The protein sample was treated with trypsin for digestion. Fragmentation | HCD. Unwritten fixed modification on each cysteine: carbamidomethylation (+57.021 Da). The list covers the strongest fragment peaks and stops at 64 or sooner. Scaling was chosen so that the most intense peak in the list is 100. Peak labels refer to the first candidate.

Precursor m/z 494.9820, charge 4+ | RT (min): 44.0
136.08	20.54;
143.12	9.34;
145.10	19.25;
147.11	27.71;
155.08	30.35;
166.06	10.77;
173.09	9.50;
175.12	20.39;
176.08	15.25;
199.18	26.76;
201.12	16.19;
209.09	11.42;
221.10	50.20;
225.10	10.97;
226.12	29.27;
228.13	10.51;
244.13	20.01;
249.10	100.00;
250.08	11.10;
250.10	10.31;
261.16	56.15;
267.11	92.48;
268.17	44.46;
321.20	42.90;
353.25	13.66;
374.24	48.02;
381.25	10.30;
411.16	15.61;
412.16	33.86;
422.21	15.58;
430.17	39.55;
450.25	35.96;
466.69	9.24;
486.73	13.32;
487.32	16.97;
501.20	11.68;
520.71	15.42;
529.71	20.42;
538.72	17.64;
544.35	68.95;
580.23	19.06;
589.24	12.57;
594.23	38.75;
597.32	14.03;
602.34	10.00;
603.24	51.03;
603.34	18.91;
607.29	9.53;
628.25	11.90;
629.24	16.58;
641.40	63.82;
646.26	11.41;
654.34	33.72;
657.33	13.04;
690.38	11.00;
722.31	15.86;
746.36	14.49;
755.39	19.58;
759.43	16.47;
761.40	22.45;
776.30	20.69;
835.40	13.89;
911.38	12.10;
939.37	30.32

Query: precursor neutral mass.
The value is 1975.899 Da, the product of (m/z − 1.00728) and 4.

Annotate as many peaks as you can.
ion	m/z
y1 +K	147.11
y2 +N	261.16
y3 +L	374.24
y4 +L	487.32
y5 +G	544.35
y6 +P	641.40
y6^2+	321.20
b2 +EH	267.11
b3 +Y	430.17
b7^2+	466.69
b9^2+ +SG	538.72
b10^2+ +E	603.24
y2-NH3	244.13
b2-H2O	249.10
b3-H2O	412.16
b5-H2O	646.26
b8-H2O^2+	501.20
b9-H2O^2+	529.71
b10-H2O^2+	594.23
int. PG	155.08
int. HS	225.10
int. LN	228.13
int. PGL	268.17
int. PGLL	381.25
int. HSGE	411.16
immonium Y	136.08

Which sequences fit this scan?
EHYFSMHSGEMPGLLNK, confident

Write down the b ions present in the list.
b2, b3, b7, b9 and b10.

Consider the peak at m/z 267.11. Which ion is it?
You are looking at b2 at m/z 267.11, which corresponds to the first 2 residues (EH), charge 1+.

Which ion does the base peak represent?
The ion at m/z 249.10 is b2-H2O, corresponding to the first 2 residues (EH), charge 1+ after loss of water.

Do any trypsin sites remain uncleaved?
No.